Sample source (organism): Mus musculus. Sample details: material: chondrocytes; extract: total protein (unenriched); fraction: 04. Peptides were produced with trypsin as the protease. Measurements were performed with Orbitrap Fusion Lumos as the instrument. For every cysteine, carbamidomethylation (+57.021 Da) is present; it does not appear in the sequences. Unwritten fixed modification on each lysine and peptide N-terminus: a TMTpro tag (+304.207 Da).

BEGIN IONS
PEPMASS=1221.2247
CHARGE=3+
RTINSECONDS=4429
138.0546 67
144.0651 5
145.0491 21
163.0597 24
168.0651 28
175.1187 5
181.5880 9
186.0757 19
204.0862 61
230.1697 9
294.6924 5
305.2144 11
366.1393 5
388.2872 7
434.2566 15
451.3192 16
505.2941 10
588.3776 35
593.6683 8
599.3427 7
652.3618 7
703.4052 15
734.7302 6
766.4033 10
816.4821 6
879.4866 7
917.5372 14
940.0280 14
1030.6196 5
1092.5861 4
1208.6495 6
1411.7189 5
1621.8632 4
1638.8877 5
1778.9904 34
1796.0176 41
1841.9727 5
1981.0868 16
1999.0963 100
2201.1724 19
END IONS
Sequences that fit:
#1 EAFN[+1864.6342]ITLDHK at M+1: good
Formula: C139[13C]14H248N18[15N]4O78 | Calculated monoisotopic mass: 3659.6467 Da | Explained intensity: 72% | From protein: Procollagen-lysine,2-oxoglutarate 5-dioxygenase 2 (Plod2, Q9R0B9) | Location: 206-215 | Species: Mus musculus | Precursor neutral mass: 3660.652 Da (M+1 peak) | Order not shown by the fragments: none
Peak labels: HexNAc fragment 138.0546, HexNAc fragment 144.0651, HexNAc-2H2O 168.0651, HexNAc-H2O 186.0757, HexNAc 204.0862, y2++ 294.6924, whole tag 305.2144, HexHexNAc 366.1393, b1+ 434.2566, y1+ 451.3192, b2+ 505.2941, y2+ 588.3776, Y0+++ 599.3427, b3+ 652.3618, y3+ 703.4052, Y2+++ 734.7302, b4+ 766.4033, y4+ 816.4821, b5+ 879.4866, y5+ 917.5372, y6+ 1030.6196, b8+ 1208.6495, Y0+ 1796.0176, Y1+ 1999.0963